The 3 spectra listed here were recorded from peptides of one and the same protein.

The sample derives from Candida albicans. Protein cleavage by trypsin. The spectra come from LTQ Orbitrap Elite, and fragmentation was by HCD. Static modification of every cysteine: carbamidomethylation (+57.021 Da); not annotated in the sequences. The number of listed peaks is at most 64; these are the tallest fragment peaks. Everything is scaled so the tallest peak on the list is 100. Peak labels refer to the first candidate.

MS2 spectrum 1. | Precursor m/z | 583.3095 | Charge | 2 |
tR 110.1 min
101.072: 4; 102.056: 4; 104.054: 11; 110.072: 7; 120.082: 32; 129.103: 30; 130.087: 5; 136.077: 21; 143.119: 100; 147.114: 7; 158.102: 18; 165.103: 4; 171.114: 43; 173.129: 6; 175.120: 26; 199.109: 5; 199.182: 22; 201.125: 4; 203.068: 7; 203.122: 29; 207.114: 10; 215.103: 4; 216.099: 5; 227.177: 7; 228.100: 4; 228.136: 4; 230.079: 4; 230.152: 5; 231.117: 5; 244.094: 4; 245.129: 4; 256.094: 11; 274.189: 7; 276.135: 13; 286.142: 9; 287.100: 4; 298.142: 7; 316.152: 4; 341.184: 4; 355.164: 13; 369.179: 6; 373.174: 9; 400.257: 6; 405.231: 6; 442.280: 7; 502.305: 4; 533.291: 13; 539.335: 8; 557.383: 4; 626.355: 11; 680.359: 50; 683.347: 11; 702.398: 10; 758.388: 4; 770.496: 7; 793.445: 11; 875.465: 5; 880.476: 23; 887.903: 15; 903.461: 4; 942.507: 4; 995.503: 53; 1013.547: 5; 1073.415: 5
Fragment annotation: 175.120 -> y1 +R, 274.189 -> y2 +V, 405.231 -> y3 +M, 533.291 -> y4 +Q, 680.359 -> y5 +F, 793.445 -> y6 +I, 880.476 -> y7 +S, 995.503 -> y8 +D, 171.114 -> b2 +AV, 286.142 -> b3 +D, 373.174 -> b4 +S, 355.164 -> b4-H2O, 143.119 -> a2, 173.129 -> int(SI-CO), 201.125 -> int(SI), 203.068 -> int(DS), 203.122 -> int(MV-CO), 215.103 -> int(VD), 231.117 -> int(MV), 276.135 -> int(FQ), 298.142 -> int(DSI-H2O), 316.152 -> int(DSI), 101.072 -> imm. Q, 104.054 -> imm. M, 120.082 -> imm. F
Peptide matches:
1) AVDSIFQMVR [0.99]

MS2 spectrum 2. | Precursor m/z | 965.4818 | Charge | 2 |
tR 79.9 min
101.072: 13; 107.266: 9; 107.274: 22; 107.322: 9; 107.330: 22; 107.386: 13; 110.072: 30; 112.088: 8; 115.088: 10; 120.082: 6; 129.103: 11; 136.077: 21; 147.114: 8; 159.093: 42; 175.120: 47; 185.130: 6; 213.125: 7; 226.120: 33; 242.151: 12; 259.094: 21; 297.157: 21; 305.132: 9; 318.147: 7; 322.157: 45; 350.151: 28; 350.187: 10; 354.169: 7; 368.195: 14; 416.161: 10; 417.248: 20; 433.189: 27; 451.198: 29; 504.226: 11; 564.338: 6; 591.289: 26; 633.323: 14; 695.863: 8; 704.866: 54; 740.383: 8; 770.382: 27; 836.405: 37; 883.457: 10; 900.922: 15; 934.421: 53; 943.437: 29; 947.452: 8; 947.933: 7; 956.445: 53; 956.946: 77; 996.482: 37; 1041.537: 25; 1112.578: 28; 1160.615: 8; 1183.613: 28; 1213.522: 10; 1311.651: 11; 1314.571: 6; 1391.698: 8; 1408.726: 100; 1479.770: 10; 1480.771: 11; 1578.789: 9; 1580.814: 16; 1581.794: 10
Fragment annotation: 175.120 -> y1 +R, 417.248 -> y3 +LE, 633.323 -> y5 +TD, 770.382 -> y6 +H, 1041.537 -> y9 +GTI, 1112.578 -> y10 +A, 1183.613 -> y11 +A, 1408.726 -> y13 +PQ, 704.866 -> y13++, 1479.770 -> y14 +A, 740.383 -> y14++, 1580.814 -> y15 +T, 350.151 -> b2 +WY, 451.198 -> b3 +T, 1391.698 -> y13-NH3, 695.863 -> y13-H2O++, 433.189 -> b3-H2O, 504.226 -> b4-H2O, 322.157 -> a2, 226.120 -> int(PQ), 297.157 -> int(APQ), 368.195 -> int(APQA), 101.072 -> imm. Q, 110.072 -> imm. H, 112.088 -> imm. R-NH3, 136.077 -> imm. Y, 159.093 -> imm. W, 1480.771 -> y14 iso1
Peptide matches:
1) WYTAPQAAGTIHTDLER [0.99]

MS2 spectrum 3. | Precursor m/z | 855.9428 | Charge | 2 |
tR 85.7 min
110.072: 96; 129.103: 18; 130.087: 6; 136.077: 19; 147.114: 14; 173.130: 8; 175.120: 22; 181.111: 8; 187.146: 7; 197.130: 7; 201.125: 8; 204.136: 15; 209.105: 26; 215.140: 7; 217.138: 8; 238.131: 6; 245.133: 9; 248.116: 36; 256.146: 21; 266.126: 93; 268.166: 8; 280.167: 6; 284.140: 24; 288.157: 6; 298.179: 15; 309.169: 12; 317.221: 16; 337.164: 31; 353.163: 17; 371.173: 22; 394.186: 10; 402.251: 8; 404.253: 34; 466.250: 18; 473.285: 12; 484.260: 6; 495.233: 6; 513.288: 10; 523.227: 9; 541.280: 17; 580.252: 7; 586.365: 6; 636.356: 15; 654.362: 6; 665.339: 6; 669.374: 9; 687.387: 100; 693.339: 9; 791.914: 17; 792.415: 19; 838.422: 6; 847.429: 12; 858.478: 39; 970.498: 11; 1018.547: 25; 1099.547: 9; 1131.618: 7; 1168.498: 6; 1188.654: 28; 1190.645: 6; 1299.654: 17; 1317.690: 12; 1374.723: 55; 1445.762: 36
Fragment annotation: 175.120 -> y1 +R, 402.251 -> y3 +NI, 473.285 -> y4 +A, 586.365 -> y5 +L, 1018.547 -> y9, 1131.618 -> y10 +L, 1188.654 -> y11 +G, 1317.690 -> y12 +E, 1374.723 -> y13 +G, 1445.762 -> y14 +A, 791.914 -> y15++ +H, 266.126 -> b3 +GAH, 337.164 -> b4 +A, 394.186 -> b5 +G, 523.227 -> b6 +E, 580.252 -> b7 +G, 693.339 -> b8 +L, 248.116 -> b3-H2O, 238.131 -> a3, 309.169 -> a4, 495.233 -> a6, 665.339 -> a8, 847.429 -> prec-NH3++, 181.111 -> int(AH-CO), 209.105 -> int(AH), 110.072 -> imm. H, 792.415 -> y15++ iso1
Peptide matches:
1) GAHAGEGLGNNFLANIR [0.99]

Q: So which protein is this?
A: Obg-like ATPase 1 (YBN5, A0A1D8PDE8).

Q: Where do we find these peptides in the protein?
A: GAHAGEGLGNNFLANIR (99-115), AVDSIFQMVR (116-125), WYTAPQAAGTIHTDLER (327-343).

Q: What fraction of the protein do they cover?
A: 44 of 396 residues covered (11%).